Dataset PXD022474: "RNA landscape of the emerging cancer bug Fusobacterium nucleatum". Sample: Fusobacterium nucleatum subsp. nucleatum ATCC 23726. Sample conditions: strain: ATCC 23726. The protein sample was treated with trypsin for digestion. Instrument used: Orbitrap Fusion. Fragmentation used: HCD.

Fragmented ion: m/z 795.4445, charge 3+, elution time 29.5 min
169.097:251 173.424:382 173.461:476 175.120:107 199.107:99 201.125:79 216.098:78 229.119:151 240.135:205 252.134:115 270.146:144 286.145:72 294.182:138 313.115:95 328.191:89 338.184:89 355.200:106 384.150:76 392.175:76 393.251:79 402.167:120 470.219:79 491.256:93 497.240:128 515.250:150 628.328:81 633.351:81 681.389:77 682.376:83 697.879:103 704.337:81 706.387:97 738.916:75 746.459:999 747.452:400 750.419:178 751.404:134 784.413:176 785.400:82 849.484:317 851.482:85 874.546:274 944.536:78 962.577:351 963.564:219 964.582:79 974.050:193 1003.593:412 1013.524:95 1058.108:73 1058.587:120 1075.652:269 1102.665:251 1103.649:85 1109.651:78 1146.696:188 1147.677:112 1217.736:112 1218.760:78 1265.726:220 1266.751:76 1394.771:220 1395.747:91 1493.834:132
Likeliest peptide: APTPAPEKVVEYVEKPVIVYR
Certainty: firm, 99%
Formula: C112H178N26O31 | Calculated mass: 2383.3151 Da | Matched intensity: 37% | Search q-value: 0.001 | Protein: Major outer membrane protein (HMPREF0397_1003, D5RCR8) | Position in protein: 26-46 | Taxon: Fusobacterium nucleatum | Termini: one end was not made by the enzyme | Residues whose order the peaks leave open: A1-P2, P4-A5, P6-V9, P16-V19
Marked peaks: 175.120 [y1+], 338.184 [y2+], 746.459 [y6+], 874.546 [y7+], 1003.593 [y8+], 1102.665 [y9+], 1265.726 [y10+], 1394.771 [y11+], 697.879 [y11++], 1493.834 [y12+], 974.050 [y16++], 1058.108 [y18++], 169.097 [b2+], 270.146 [b3+], 738.916 [y12-NH3++], 252.134 [b3-H2O+], 682.376 [b13-H2O++], 355.200 [internal PEK]